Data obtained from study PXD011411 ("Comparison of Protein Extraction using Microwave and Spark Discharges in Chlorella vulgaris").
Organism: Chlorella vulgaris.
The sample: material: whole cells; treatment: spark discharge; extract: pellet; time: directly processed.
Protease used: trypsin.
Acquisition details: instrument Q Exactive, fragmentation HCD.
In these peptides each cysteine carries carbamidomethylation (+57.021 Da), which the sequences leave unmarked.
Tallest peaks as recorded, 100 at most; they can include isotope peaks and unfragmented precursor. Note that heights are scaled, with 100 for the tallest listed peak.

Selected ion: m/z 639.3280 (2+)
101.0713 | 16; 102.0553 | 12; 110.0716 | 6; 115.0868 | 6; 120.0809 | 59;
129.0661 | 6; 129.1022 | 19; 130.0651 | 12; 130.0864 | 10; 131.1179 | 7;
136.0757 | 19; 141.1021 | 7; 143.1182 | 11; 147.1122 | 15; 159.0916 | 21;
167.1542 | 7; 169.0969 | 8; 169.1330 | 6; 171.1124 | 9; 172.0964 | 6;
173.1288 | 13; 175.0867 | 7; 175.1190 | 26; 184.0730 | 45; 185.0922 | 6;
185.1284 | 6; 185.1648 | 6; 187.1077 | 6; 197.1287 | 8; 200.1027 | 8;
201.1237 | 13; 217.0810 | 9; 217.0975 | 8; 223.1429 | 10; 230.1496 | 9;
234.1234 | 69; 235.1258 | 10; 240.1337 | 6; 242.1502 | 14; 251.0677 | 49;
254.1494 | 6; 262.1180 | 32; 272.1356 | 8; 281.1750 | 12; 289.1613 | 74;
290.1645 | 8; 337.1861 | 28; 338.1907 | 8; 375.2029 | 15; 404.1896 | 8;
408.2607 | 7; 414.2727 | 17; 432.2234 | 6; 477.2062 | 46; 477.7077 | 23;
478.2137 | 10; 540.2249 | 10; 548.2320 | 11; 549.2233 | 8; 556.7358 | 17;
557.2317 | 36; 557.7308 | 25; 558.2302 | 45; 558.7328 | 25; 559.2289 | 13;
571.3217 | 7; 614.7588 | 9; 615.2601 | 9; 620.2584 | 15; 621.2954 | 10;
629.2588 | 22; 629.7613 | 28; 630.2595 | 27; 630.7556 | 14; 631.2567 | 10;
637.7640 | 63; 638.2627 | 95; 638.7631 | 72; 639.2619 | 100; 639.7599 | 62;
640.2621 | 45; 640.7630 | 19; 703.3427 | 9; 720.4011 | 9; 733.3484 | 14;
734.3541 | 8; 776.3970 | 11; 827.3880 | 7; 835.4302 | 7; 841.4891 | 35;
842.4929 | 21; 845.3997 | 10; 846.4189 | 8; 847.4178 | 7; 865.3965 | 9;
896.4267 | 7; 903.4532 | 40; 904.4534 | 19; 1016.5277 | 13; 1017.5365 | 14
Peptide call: NFIGLLSEN[+0.9840]NR
How sure: 98%
Formula: C55H88N16O19; Calculated mass: 1276.6412 Da; Precursor mass error: +0.2 ppm; Explained intensity: 24%; Cleavages seen: 8 of 10; Protein's organism: Chlorella vulgaris; Neutral mass: 1276.641 Da; Order not shown by the fragments: N1-F2, S7-E8
Peak labels: y1 175.1190 | y2 289.1613 | y3 404.1896 | y5 620.2584 | y6 733.3484 | y7 846.4189 | y8 903.4532 | y9 1016.5277 | b2 262.1180 | b3 375.2029 | b4 432.2234 | y2-NH3 272.1356 | a2 234.1234 | immonium E 102.0553 | immonium F 120.0809 | a2 isotope 235.1258 | y2 isotope 290.1645 | y6 isotope 734.3541 | y7 isotope 847.4178 | y8 isotope 904.4534 | y9 isotope 1017.5365